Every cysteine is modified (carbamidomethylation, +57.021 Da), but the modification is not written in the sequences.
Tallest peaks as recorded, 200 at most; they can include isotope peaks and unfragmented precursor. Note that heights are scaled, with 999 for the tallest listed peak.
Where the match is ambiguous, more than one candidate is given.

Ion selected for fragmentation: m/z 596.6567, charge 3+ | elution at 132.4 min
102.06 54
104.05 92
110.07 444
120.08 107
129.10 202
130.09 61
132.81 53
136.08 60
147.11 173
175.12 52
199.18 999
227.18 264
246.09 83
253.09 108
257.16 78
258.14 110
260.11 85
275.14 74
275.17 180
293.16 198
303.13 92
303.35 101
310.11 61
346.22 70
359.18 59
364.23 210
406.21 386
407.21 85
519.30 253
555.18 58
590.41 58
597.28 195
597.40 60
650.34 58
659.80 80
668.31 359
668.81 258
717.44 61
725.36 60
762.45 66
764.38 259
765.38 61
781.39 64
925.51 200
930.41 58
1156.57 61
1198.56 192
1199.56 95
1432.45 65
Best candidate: IILIHN[+0.9840]GYVNMIMQK (secure, 98%)
Share of listed intensity explained: 80%
Cleavages seen: 11 of 14
Peaks accounted for: 147.11 [y1]; 275.17 [y2]; 406.21 [y3]; 519.30 [y4]; 650.34 [y5]; 764.38 [y6]; 1198.56 [y10]; 668.31 [y11^2]; 781.39 [y13^2]; 227.18 [b2]; 590.41 [b5]; 762.45 [b7]; 925.51 [b8]; 129.10 [y1-18]; 130.09 [y1-17]; 257.16 [y2-18]; 258.14 [y2-17]; 659.80 [y11-17^2]; 199.18 [a2]; 246.09 [internal NM]; 253.09 [internal HN[+0.9840]]; 260.11 [internal MQ]; 310.11 [internal HN[+0.9840]G]; 359.18 [internal NMI]; 364.23 [internal LIH]; 104.05 [immonium M]; 110.07 [immonium H]; 136.08 [immonium Y]; 407.21 [y3 isotope]; 668.81 [y11^2 isotope]; 765.38 [y6 isotope]; 1199.56 [y10 isotope]

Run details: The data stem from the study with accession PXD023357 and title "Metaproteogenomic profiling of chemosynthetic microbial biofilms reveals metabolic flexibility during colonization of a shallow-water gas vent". Conditions of this sample: organism: microbial mat metagenome (Epsilon- and Gammaproteobacteria); material: filamentous microbial biofilm; setting: shallow-water marine gas vent, about 3 m depth; extract: total protein, Laemmli buffer and urea, in-gel trypsin digest; method: label-free nanoLC-MS/MS, C18, Q Exactive HF, data-dependent acquisition. Peptides were generated by digestion with trypsin.